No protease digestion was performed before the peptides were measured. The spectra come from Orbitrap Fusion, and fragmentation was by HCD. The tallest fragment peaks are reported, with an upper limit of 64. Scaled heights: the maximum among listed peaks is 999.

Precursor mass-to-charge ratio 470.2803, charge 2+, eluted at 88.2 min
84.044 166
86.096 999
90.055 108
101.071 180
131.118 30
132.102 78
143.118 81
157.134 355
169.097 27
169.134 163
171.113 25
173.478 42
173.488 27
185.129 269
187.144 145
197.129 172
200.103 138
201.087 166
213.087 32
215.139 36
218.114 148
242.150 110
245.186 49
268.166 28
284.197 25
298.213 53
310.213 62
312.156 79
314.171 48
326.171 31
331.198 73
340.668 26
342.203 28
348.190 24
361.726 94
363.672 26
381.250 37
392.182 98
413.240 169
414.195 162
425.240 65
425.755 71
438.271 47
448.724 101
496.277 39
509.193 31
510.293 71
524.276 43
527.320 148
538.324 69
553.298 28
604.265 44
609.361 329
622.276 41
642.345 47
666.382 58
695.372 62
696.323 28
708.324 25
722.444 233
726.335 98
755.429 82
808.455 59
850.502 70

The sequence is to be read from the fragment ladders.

Converting the precursor at m/z 470.2803 (2+) to neutral mass gives 938.546 Da.

y ladder, read from the C-terminal end, beginning with water plus a proton (19.018):
y1 90.055: +71.037 = A
y2 218.114: +128.059 = Q
y3 331.198: +113.084 = L/I
y5 527.320: +196.122 = a gap that may be P + V (this step gives no order)
y6 642.345: +115.025 = D
y7 755.429: +113.084 = L/I
From the final y ion to the whole peptide (MH+): 184.12 = a gap that may be A + L/I (this step gives no order)

b series, N-terminal end first, starting from the mass of a proton (1.007):
b2 185.129: +184.122 = a gap that may be A + L/I (this step gives no order)
b3 298.213: +113.084 = L/I
b4 413.240: +115.027 = D
b5 510.293: +97.053 = P
b6 609.361: +99.068 = V
b7 722.444: +113.083 = L/I
b8 850.502: +128.058 = Q
Last b -> MH+ - H2O (whole peptide): 71.04 = A

Reading, N- to C-terminus: [gap 184.122]LDPVLQA (unresolved stretches are given as masses). Any L could be I.

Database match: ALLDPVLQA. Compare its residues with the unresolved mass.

- AL: calculated 184.121, observed 184.122
Total: 938.544 Da calculated, 938.546 Da from the precursor.

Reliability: confident, 99%
Assignments: 90.06 -> y(1) +A, 218.11 -> y(2) +Q, 331.20 -> y(3) +L, 527.32 -> y(5) +PV, 642.35 -> y(6) +D, 755.43 -> y(7) +L, 185.13 -> b(2) +AL, 298.21 -> b(3) +L, 413.24 -> b(4) +D, 510.29 -> b(5) +P, 609.36 -> b(6) +V, 722.44 -> b(7) +L, 850.50 -> b(8) +Q, 200.10 -> y(2)-H2O, 201.09 -> y(2)-NH3, 314.17 -> y(3)-NH3, 157.13 -> a(2), 169.13 -> PV-CO internal, 197.13 -> PV internal, 213.09 -> DP internal, 242.15 -> LQ internal, 310.21 -> PVL internal, 312.16 -> DPV internal, 326.17 -> LDP internal, 342.20 -> LLD internal, 425.24 -> LDPV internal, 438.27 -> PVLQ internal, 84.04 -> imm(Q-NH3), 86.10 -> imm(L/I), 101.07 -> imm(Q)